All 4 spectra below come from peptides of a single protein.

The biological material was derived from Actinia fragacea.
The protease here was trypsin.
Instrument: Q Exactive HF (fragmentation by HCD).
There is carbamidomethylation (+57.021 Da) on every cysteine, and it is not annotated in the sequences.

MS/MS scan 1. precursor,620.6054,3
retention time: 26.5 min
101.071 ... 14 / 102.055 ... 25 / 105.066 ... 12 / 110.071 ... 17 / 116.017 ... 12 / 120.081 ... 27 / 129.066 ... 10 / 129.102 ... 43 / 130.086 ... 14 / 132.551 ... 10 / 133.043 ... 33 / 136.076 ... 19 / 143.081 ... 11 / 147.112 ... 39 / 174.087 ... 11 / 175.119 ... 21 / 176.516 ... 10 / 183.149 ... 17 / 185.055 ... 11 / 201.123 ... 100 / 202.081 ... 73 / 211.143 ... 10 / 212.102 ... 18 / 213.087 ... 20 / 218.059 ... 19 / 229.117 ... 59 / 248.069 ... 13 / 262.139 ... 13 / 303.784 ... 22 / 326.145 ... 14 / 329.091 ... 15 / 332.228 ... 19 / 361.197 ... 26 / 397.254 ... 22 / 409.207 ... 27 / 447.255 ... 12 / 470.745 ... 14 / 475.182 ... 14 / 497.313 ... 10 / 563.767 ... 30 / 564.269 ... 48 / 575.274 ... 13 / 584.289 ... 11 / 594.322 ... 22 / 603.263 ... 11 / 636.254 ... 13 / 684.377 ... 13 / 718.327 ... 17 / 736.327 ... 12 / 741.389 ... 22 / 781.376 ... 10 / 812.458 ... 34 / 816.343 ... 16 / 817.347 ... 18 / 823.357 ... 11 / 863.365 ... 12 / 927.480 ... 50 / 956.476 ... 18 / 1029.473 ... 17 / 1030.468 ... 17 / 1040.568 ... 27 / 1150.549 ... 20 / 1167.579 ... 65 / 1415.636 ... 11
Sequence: VEGCSCPNNTFFDGKK (confidence 99%)
Identified fragments: 102.055 (Imm-E); 120.081 (Imm-F); 129.102 (y1-18); 130.086 (y1-17); 133.043 (Imm-C(cam)); 147.112 (y1); 201.123 (a2); 229.117 (b2); 326.145 (PNN internal); 332.228 (y3); 447.255 (y4); 584.289 (y10^2); 594.322 (y5); 741.389 (y6); 816.343 (y14^2); 956.476 (y8); 1150.549 (y10-17); 1167.579 (y10)

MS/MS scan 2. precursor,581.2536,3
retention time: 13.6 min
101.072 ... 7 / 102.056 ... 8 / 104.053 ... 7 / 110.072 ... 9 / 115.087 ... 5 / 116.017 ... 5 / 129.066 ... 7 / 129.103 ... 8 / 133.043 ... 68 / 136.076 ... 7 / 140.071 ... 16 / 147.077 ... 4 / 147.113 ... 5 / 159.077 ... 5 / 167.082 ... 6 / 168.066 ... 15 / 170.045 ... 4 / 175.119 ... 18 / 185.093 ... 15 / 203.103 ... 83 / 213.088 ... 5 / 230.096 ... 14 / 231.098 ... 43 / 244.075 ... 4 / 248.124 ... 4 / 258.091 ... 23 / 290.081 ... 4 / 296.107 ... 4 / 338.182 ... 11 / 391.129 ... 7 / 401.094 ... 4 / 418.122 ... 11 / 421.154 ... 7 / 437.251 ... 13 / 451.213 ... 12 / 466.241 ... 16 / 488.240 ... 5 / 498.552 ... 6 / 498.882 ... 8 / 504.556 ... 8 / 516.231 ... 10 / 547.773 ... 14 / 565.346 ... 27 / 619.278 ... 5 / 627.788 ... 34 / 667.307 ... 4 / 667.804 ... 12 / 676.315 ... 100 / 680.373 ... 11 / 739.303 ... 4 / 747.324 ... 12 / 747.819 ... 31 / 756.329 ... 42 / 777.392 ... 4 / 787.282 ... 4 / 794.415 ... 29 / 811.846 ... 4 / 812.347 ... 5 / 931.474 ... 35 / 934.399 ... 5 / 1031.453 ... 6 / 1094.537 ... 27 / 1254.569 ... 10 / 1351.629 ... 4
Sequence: TECPCYHNDKVYR (confidence 99%)
Identified fragments: 102.056 (Imm-E); 110.072 (Imm-H); 133.043 (Imm-C(cam)); 136.076 (Imm-Y); 175.119 (y1); 203.103 (a2); 213.088 (b2-18); 230.096 (CP-28 internal); 231.098 (b2); 258.091 (CP internal); 290.081 (EC internal); 338.182 (y2); 391.129 (b3); 418.122 (CPC internal); 421.154 (PCY internal); 437.251 (y3); 451.213 (y10^3); 466.241 (y7^2); 504.556 (y11^3); 547.773 (y8^2); 565.346 (y4); 619.278 (y9-17^2); 627.788 (y9^2); 667.307 (y10-18^2); 667.804 (y10-17^2); 676.315 (y10^2); 680.373 (y5); 747.324 (y11-18^2); 747.819 (y11-17^2); 756.329 (y11^2); 777.392 (y6-17); 787.282 (PCYHND internal); 794.415 (y6); 811.846 (y12-18^2); 812.347 (y12-18^2 isotope); 931.474 (y7); 1094.537 (y8); 1254.569 (y9); 1351.629 (y10)

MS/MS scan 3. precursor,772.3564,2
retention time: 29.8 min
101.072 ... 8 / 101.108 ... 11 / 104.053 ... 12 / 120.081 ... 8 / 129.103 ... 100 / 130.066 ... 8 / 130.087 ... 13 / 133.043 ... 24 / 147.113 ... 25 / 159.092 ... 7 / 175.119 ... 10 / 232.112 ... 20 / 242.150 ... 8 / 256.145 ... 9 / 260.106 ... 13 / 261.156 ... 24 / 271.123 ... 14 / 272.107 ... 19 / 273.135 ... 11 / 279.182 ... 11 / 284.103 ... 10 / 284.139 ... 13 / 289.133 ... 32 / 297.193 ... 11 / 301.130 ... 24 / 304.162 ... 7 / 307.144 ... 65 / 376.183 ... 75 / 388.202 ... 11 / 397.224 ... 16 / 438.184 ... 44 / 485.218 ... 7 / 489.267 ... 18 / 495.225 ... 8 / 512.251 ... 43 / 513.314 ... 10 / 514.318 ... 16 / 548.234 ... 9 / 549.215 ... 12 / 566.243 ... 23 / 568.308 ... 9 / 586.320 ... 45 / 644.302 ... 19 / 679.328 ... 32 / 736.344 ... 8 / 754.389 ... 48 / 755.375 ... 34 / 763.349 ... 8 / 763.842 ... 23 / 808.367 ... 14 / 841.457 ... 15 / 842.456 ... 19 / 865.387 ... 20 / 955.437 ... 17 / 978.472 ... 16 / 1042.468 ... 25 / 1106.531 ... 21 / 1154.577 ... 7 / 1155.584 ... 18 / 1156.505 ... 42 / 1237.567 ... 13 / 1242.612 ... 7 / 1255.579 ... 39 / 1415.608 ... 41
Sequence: KCVNSFELQMCK (confidence 99%)
Identified fragments: 101.072 (Imm-Q); 101.108 (a1); 104.053 (Imm-M); 120.081 (Imm-F); 129.103 (y1-18); 130.087 (y1-17); 133.043 (Imm-C(cam)); 147.113 (y1); 232.112 (CV-28 internal); 242.150 (LQ internal); 260.106 (CV internal); 271.123 (b2-18); 272.107 (b2-17); 289.133 (b2); 307.144 (y2); 388.202 (b3); 438.184 (y3); 485.218 (b4-17); 548.234 (y4-18); 549.215 (y4-17); 566.243 (y4); 679.328 (y5); 736.344 (b6); 763.349 (parent-18^2); 763.842 (parent-17^2); 808.367 (y6); 865.387 (b7); 955.437 (y7); 978.472 (b8); 1042.468 (y8); 1106.531 (b9); 1156.505 (y9); 1237.567 (b10); 1255.579 (y10); 1415.608 (y11)

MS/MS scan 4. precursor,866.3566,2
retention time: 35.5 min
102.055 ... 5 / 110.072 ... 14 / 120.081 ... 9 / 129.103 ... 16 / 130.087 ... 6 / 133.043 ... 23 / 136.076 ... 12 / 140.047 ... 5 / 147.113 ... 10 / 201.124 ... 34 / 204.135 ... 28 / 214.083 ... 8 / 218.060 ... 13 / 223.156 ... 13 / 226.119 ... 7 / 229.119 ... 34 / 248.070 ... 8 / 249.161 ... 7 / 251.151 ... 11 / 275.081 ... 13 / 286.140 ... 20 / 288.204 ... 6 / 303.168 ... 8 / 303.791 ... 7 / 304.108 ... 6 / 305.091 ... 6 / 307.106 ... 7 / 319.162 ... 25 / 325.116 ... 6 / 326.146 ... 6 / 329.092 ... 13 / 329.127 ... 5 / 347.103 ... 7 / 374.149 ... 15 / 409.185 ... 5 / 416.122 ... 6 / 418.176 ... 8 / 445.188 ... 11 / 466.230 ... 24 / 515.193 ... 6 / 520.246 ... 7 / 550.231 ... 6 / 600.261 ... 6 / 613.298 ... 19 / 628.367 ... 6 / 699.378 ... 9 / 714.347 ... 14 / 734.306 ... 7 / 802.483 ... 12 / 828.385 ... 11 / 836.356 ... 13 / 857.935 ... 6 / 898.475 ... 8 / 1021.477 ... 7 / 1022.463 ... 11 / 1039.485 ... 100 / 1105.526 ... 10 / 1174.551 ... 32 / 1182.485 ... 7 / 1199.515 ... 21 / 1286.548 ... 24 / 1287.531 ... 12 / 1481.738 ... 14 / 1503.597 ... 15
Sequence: VEGCSCPNNTFFDGK (confidence 90%)
Identified fragments: 102.055 (Imm-E); 120.081 (Imm-F); 129.103 (y1-18); 130.087 (y1-17); 133.043 (Imm-C(cam)); 147.113 (y1); 201.124 (a2); 204.135 (y2); 218.060 (GC internal); 229.119 (b2); 248.070 (CS internal); 286.140 (b3); 305.091 (GCS internal); 319.162 (y3); 326.146 (PNN internal); 329.092 (EGC-18 internal); 347.103 (EGC internal); 466.230 (y4); 515.193 (b5-18); 520.246 (y9^2); 600.261 (y10^2); 613.298 (y5); 714.347 (y6); 828.385 (y7); 1021.477 (y9-18); 1022.463 (y9-17); 1039.485 (y9); 1182.485 (y10-17); 1199.515 (y10); 1286.548 (y11); 1503.597 (y13)

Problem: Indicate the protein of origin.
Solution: Mucin-5AC-like (LOC116293413, A0A6P8HLS4, Actinia tenebrosa).